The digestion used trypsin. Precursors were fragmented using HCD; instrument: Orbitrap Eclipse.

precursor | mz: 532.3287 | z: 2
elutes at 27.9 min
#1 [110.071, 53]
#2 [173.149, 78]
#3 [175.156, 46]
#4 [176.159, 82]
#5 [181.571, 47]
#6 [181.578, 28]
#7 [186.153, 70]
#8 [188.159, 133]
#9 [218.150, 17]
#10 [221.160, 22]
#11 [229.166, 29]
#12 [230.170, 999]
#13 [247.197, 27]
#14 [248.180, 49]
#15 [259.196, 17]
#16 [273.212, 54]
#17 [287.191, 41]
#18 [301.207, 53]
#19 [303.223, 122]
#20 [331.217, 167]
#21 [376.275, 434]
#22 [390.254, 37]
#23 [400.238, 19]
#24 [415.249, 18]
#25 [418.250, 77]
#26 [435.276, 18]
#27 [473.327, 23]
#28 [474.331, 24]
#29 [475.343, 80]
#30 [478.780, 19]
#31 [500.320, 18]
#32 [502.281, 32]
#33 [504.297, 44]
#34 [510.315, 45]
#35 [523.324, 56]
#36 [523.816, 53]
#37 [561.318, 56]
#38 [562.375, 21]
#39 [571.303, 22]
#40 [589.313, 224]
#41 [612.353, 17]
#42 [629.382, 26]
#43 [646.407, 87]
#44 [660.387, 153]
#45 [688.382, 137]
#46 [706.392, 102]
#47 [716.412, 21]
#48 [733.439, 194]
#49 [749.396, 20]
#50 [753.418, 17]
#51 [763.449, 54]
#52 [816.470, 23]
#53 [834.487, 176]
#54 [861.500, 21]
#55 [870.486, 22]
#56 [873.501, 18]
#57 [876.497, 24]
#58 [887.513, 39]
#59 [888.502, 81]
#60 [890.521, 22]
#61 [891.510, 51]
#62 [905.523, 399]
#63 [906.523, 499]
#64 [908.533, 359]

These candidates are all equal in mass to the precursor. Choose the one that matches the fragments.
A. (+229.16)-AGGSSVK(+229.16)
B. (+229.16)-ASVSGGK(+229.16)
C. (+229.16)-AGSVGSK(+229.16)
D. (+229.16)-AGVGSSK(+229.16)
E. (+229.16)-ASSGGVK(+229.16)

Answer: A
Matched b and y ions per candidate: 9 for A, 4 for B, 4 for C, 4 for D and 6 for E.

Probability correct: 0.99
Fragment ions: whole tag at 230.17; a1+ at 273.21; b1+ at 301.21; y1+ at 376.28; b3+ at 415.25; y2+ at 475.34; b4+ at 502.28; precursor-H2O++ at 523.32; precursor-NH3++ at 523.82; a5+ at 561.32; y3+ at 562.38; b5-H2O+ at 571.30; b5+ at 589.31; a6+ at 660.39; b6+ at 688.38; y6+ at 763.45